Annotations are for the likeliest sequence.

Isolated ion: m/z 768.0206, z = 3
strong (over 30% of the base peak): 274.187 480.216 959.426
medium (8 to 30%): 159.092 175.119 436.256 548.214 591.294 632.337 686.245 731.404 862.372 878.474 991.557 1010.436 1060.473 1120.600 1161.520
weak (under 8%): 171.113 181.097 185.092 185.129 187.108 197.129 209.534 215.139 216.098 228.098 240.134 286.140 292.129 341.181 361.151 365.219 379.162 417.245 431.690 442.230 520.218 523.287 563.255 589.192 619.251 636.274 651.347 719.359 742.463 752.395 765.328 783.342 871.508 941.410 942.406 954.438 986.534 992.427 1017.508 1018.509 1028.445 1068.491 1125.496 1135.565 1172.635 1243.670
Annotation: 175.119 -> y1 | 274.187 -> y2 | 862.372 -> y7 | 431.690 -> y7 2+ | 959.426 -> y8 | 480.216 -> y8 2+ | 1060.473 -> y9 | 1161.520 -> y10 | 216.098 -> b2 | 379.162 -> b3 | 636.274 -> b5 | 783.342 -> b6 | 941.410 -> b8 | 1028.445 -> b9 | 942.406 -> y8-NH3 | 361.151 -> b3-H2O | 548.214 -> b4-NH3 | 619.251 -> b5-NH3 | 1010.436 -> b9-H2O | 197.129 -> int. LT-H2O | 215.139 -> int. LT | 589.192 -> int. PC[Carbamidomethyl]SED | 686.245 -> int. PPC[Carbamidomethyl]SED | 159.092 -> Imm-W
Top candidate: QSYWAFTGSLTTPPC[Carbamidomethyl]SEDVR
Estimated confidence: firm
Chemical formula: C101H148N26O34S | Bond coverage: 12 of 19 | Source protein: carbonic anhydrase (caa, Q0JYI9) | Organism: Cupriavidus necator | Measured neutral mass: 2301.040 Da

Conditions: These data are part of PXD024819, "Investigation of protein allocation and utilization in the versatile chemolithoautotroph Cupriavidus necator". The sample was obtained from Cupriavidus necator H16. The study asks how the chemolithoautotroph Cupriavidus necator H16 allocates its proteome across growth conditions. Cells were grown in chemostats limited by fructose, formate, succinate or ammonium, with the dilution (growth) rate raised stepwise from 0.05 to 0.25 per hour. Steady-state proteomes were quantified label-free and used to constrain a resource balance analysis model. Recorded for this sample: strain: H16 (DSM 428); genome: GCA_000009285.2; material: whole cells; setting: chemostat steady state; medium: minimal medium, ammonium limitation (fructose carbon source); dilution rate: 0.25 per hour. The digest was prepared with trypsin. The spectra come from Q Exactive HF, and fragmentation was by HCD.